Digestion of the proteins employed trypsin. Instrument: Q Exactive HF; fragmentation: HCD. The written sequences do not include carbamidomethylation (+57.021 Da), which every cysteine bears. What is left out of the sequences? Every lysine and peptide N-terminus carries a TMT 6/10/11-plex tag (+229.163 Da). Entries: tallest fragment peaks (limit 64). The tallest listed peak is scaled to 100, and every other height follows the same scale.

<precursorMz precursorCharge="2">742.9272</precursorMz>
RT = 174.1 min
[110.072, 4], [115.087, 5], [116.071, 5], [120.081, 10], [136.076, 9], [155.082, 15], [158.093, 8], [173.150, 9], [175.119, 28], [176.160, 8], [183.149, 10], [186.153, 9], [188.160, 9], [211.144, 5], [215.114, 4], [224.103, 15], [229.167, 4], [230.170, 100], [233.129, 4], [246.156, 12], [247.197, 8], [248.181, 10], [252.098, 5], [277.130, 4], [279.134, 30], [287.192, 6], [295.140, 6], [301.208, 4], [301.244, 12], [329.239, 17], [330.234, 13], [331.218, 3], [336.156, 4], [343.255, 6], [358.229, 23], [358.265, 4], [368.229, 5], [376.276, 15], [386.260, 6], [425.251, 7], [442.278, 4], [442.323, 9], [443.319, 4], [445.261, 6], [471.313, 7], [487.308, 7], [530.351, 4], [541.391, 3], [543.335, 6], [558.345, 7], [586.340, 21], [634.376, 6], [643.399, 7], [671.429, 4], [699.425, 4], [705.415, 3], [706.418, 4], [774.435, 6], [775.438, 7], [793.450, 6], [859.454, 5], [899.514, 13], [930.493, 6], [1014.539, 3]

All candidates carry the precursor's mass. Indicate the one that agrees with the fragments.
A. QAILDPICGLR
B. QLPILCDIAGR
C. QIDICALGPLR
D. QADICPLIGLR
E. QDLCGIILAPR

Chosen: C (QIDICALGPLR). b and y ions matched to peaks: 2 for A, 4 for B, 10 for C, 2 for D and 4 for E.

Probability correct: 99%
Matched peaks: 158.09 y1-NH3, 175.12 y1, 230.17 intact tag, 330.23 a1, 358.23 b1, 368.23 y3-NH3, 425.25 y4-NH3, 442.28 y4, 443.32 a2, 471.31 b2, 558.35 a3, 586.34 b3, 671.43 a4, 699.43 b4, 859.45 b5, 899.51 y8, 930.49 b6, 1014.54 y9